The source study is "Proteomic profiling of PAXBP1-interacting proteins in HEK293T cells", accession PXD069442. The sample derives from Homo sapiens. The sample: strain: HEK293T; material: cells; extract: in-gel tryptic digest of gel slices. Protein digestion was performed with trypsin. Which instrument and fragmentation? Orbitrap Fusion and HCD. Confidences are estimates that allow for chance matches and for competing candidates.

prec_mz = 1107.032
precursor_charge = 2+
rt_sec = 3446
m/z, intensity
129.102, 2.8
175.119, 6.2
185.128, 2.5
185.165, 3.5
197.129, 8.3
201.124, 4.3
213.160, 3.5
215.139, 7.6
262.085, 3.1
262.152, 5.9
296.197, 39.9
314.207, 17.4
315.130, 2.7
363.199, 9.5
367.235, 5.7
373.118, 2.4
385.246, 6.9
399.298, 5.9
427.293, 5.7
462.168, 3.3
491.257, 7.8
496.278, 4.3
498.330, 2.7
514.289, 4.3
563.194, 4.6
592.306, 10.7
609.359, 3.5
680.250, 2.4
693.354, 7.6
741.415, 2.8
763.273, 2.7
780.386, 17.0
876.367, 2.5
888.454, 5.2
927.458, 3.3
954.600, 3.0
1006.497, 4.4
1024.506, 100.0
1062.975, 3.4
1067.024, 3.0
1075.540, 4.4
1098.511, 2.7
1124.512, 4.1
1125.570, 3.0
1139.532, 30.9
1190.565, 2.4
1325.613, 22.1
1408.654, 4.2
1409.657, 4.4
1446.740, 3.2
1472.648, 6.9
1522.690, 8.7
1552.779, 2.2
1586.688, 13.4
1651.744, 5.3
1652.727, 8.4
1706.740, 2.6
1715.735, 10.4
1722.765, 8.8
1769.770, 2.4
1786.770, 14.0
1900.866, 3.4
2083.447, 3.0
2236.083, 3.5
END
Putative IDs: {"LTVIAENM[Oxidation]WDPFSTTQTSR": "99%"}
Mods: oxidation on M8
Formula: C96H149N25O33S
Matched intensity: 85%
Bonds covered: 17 of 18
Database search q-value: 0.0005
Species: Homo sapiens
Observed mass: 2212.049 Da
Stretches of unproven order: L1-T2
Marked peaks: y1 = 175.119, IA internal = 185.128, VI-CO internal = 185.165, b2-H2O = 197.129, TV internal = 201.124, VI internal = 213.160, b2 = 215.139, NM[Oxidation] internal = 262.085, y2 = 262.152, b3-H2O = 296.197, b3 = 314.207, AEN internal = 315.130, y3 = 363.199, TVIA internal = 385.246, a4 = 399.298, b4 = 427.293, AENM[Oxidation] internal = 462.168, y4 = 491.257, b5 = 498.330, NM[Oxidation]WD internal = 563.194, y5 = 592.306, b6-H2O = 609.359, y6 = 693.354, b7 = 741.415, y7 = 780.386, b8 = 888.454, y8 = 927.458, y9-H2O = 1006.497, y9 = 1024.506, prec-NH3 2+ = 1098.511, y10 = 1139.532, y11 = 1325.613, y12-CH4SO = 1408.654, y12-CH4SO isotope = 1409.657, y12 = 1472.648, y13-CH4SO = 1522.690, y13 = 1586.688, y14-CH4SO = 1651.744, y14 = 1715.735, y15-CH4SO = 1722.765, y15 = 1786.770